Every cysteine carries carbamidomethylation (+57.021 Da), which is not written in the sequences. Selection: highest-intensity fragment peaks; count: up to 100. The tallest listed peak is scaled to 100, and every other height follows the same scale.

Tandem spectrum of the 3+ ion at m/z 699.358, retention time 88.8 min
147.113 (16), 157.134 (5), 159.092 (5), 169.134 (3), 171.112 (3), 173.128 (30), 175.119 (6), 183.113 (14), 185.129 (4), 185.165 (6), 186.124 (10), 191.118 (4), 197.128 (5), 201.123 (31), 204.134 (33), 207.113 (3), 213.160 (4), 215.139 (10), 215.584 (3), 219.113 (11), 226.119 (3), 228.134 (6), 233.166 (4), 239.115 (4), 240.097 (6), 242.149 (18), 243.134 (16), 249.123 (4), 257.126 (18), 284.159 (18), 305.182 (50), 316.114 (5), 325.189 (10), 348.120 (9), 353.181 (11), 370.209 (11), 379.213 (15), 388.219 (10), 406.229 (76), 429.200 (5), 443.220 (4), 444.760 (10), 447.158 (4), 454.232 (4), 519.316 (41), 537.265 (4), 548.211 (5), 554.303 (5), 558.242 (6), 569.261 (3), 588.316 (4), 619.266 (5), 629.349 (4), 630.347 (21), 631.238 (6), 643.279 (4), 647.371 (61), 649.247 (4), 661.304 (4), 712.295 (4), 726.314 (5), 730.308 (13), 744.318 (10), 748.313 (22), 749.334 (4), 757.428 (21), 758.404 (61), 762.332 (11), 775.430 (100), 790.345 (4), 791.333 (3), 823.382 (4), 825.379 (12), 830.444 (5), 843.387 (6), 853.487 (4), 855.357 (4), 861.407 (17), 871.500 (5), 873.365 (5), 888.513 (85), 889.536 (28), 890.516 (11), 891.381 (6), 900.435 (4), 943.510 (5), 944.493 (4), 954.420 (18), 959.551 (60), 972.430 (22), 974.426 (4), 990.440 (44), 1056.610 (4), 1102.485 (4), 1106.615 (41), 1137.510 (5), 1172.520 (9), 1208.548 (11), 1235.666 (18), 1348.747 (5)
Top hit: VTTMDAELEFAIQQITTGK - 0.99
PTMs: none; Elemental formula: C91H150N22O32S; Monoisotopic mass: 2095.0507 Da; Bond coverage: 13 of 18; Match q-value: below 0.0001; Residues the ladder does not order: V1-T2, T3-E7
Fragment annotation:
147.11: y1
157.13: int AI-CO
173.13: a2
183.11: b2-H2O
185.13: int AI
186.12: y2-H2O
191.12: int FA-CO
197.13: int IT-H2O
201.12: b2
204.13: y2
215.14: int IT
219.11: int FA
242.15: int IQ
243.13: int EL
257.13: int QQ
284.16: b3-H2O
305.18: y3
316.11: int DAE
348.12: int TMD
370.21: int IQQ
379.21: y7-H2O++
388.22: y7++
406.23: y4
429.20: int DAEL
444.76: y8++
519.32: y5
630.35: y6-NH3
647.37: y6
730.31: b7-H2O
748.31: b7
758.40: y7-NH3
775.43: y7
843.39: b8-H2O
861.41: b8
888.51: y8
959.55: y9
972.43: b9-H2O
990.44: b9
1106.62: y10
1137.51: b10
1208.55: b11
1235.67: y11
1348.75: y12

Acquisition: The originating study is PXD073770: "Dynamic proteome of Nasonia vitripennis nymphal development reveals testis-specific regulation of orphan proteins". Species of origin: Nasonia vitripennis. Digestion protease: trypsin. The mass spectrometer was Q Exactive HF.